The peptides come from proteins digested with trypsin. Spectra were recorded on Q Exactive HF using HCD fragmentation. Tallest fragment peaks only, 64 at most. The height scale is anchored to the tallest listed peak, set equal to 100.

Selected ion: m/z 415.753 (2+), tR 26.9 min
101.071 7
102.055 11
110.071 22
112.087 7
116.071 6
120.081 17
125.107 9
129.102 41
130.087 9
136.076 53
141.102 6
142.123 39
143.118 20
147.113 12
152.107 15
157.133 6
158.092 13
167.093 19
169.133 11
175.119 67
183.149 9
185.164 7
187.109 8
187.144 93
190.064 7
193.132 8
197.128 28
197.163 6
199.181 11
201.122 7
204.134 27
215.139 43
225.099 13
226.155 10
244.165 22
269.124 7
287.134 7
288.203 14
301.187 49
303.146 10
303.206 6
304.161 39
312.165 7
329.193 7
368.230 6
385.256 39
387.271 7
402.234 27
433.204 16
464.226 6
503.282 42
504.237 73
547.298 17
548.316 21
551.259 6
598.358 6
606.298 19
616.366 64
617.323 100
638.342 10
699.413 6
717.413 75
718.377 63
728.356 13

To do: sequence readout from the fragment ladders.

A neutral mass of 829.491 Da follows from the precursor at m/z 415.753 with charge 2+.

y ions: C-terminus first, starting mass water plus a proton (19.018):
y1 147.113: +128.095 = K
y2 244.165: +97.052 = P
y3 301.187: +57.022 = G
y4 402.234: +101.047 = T
y5 503.282: +101.048 = T
y6 616.366: +113.084 = L/I
y7 717.413: +101.047 = T
Delta mass, final y ion to intact peptide (MH+): 113.09 = L/I

The peptide assignment is ITITTGPK, for which the calculated mass is 829.491 Da. Telling L from I takes more than these masses.

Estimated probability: 0.99
Fragment matches: 147.113 y(1), 244.165 y(2), 301.187 y(3), 402.234 y(4), 503.282 y(5), 616.366 y(6), 717.413 y(7), 215.139 b(2), 129.102 y(1)-H2O, 130.087 y(1)-NH3, 226.155 y(2)-H2O, 598.358 y(6)-H2O, 197.128 b(2)-H2O, 187.144 a(2)